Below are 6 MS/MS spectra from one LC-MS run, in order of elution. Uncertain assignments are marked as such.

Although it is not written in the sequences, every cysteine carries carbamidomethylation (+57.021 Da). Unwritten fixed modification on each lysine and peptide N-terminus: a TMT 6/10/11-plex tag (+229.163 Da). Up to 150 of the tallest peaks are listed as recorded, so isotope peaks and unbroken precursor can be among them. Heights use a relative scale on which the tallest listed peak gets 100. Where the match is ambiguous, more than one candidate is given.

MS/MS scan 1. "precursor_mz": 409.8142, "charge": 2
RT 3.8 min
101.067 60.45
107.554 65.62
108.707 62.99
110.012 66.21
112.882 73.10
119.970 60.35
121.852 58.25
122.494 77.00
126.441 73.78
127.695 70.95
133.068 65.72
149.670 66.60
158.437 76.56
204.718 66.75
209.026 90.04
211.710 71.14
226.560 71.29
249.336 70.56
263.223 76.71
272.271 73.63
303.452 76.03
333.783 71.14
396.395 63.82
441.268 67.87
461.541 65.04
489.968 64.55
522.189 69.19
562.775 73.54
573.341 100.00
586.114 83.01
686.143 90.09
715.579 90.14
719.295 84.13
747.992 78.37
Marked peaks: none
Top hit: unidentified

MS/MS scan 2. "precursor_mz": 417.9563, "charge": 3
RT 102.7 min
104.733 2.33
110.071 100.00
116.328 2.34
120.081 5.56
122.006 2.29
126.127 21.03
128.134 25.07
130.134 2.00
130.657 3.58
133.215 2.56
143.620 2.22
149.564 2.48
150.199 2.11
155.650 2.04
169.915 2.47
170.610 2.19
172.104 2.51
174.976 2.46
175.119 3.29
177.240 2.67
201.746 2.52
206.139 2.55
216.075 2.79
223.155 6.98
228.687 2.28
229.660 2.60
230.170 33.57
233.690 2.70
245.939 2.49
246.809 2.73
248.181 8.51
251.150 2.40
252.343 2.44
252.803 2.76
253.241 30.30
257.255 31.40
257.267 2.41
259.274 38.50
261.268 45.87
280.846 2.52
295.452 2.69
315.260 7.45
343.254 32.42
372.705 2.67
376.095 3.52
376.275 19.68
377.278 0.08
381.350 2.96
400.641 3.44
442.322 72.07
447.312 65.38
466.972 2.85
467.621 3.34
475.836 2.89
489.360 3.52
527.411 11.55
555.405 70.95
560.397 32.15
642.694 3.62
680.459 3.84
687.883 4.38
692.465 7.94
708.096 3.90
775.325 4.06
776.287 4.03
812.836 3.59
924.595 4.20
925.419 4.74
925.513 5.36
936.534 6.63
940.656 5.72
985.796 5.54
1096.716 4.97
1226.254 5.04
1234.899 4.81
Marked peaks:
376.275,y1+
447.312,y2+
560.397,y3+
343.254,b1+
442.322,b2+
555.405,b3+
692.465,b4+
315.260,a1+
527.411,a3+
223.155,int. IH-CO
251.150,int. IH
110.071,imm H
230.170,cleaved tag
126.127,reporter ion
128.134,reporter ion
130.134,reporter ion
377.278,y1+ M+1
Top hit: IVIHIAK
Probability: 0.85

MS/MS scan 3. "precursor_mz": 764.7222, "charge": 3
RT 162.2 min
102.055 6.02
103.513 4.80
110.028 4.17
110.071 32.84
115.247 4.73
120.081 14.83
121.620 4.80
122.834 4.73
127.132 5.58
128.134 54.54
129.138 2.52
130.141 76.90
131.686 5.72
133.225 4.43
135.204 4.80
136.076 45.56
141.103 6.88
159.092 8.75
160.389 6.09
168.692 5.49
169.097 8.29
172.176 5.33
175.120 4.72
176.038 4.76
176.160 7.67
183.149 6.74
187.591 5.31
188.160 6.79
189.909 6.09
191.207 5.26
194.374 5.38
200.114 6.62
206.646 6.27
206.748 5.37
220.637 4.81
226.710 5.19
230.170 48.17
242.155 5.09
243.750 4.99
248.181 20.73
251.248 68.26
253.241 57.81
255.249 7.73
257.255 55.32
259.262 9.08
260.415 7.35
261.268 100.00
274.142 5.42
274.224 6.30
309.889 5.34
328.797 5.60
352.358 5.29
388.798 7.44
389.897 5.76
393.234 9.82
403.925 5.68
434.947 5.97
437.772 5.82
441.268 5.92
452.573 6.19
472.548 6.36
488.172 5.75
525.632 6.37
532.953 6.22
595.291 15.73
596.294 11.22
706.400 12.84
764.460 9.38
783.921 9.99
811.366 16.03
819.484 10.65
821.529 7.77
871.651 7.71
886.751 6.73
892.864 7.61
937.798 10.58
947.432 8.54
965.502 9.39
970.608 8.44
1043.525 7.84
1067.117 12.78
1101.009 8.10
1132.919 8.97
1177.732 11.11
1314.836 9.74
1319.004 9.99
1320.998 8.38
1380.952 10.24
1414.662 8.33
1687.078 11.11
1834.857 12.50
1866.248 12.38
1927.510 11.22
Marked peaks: none
Top hit: unassigned

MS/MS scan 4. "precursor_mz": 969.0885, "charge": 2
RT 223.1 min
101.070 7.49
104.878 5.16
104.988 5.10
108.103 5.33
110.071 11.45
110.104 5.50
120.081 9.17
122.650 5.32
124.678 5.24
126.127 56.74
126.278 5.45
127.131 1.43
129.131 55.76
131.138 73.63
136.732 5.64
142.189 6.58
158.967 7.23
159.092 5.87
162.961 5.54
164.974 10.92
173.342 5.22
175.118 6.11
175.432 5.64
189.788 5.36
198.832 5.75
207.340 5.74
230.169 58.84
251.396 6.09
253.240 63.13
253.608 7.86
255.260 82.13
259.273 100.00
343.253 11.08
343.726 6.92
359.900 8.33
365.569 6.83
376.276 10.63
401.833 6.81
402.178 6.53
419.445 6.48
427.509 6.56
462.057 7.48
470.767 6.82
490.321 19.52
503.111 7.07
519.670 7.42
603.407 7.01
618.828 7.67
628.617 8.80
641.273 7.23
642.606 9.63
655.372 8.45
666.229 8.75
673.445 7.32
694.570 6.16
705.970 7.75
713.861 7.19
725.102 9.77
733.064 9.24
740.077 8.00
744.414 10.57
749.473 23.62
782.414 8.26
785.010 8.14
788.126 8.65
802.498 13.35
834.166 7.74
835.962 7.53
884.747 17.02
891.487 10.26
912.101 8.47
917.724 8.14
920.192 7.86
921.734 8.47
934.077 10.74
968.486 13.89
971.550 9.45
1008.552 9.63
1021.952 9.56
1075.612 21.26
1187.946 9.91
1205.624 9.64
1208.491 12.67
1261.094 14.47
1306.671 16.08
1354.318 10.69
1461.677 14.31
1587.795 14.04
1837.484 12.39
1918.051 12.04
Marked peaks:
376.276,y1+
749.473,y4+
343.253,b1+
490.321,b2+
603.407,b3+
802.498,b5+
1075.612,b7+
101.070,imm Q
120.081,imm F
230.169,cleaved tag
126.127,reporter ion
127.131,reporter ion
129.131,reporter ion
131.138,reporter ion
Top hit: LFLAQLCLPYIK
Probability: 0.80

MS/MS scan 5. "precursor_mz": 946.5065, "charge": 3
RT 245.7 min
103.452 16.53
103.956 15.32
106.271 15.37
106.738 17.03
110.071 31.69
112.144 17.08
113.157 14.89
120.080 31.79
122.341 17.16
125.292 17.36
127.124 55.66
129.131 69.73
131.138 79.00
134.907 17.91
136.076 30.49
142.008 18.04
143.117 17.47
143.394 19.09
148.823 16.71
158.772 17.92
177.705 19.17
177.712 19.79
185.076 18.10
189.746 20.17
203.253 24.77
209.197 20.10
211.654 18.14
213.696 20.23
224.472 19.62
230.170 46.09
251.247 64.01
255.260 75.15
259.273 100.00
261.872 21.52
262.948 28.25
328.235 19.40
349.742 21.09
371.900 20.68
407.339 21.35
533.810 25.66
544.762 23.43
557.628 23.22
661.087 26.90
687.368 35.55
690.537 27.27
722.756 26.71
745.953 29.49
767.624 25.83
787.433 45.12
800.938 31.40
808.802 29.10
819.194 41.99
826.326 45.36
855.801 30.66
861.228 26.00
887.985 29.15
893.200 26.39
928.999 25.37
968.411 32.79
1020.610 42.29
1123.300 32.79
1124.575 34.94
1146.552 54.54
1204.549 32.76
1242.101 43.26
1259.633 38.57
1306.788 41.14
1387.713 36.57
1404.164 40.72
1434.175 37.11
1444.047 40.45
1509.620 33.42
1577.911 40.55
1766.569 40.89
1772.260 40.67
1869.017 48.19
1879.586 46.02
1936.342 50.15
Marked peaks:
1124.575,y11+
687.368,b3+
1146.552,b8+
1259.633,b9+
120.080,imm F
136.076,imm Y
230.170,cleaved tag
127.124,reporter ion
129.131,reporter ion
131.138,reporter ion
Top hit: FYFVSSADLLDILSNGNNPPVVAR
Probability: 0.55

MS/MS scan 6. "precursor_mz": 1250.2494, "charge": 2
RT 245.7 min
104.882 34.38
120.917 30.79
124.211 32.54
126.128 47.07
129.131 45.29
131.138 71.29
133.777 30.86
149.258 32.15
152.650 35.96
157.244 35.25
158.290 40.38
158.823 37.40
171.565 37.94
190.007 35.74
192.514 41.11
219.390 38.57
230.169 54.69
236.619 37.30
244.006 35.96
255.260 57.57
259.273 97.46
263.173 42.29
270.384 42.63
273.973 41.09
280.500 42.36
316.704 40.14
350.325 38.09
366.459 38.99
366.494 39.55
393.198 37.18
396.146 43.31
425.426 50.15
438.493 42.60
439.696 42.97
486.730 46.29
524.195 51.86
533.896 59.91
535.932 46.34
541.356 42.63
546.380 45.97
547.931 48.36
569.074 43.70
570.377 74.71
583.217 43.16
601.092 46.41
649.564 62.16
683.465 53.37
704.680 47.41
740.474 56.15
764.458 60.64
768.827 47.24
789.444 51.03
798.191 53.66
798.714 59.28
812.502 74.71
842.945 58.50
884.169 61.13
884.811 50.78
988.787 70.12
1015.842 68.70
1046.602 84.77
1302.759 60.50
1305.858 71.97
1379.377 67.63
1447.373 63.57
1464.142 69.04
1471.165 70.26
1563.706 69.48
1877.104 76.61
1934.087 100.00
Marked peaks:
546.380,y3+
570.377,b3+
683.465,b4+
812.502,b5+
1046.602,b7+
230.169,cleaved tag
126.128,reporter ion
129.131,reporter ion
131.138,reporter ion
Top hit: LVQIEYALAAVAAGAPSVGIK
Probability: 0.45

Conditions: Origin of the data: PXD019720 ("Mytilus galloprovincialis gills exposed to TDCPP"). Organism: Mytilus galloprovincialis. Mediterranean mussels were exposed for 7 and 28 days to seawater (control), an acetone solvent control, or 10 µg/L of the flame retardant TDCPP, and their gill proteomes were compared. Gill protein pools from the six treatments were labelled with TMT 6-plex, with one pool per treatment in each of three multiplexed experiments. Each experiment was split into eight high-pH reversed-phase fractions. Gill proteins extracted in urea/thiourea/CHAPS, pooled (4 gills), acetone-precipitated, reduced, alkylated, trypsin-digested, TMT6plex-labelled, high-pH reversed-phase fractionated (8 fractions); nanoLC-MS/MS on an LTQ Orbitrap Elite. The sample: run type: fraction series; material: gills; mixed conditions: control, solvent control (acetone) and TDCPP 10 µg/L at 7 and 28 days; extract: high pH reversed-phase peptide fraction; fraction: fraction 8. enzyme=trypsin. Measurements were performed with LTQ Orbitrap Elite as the instrument.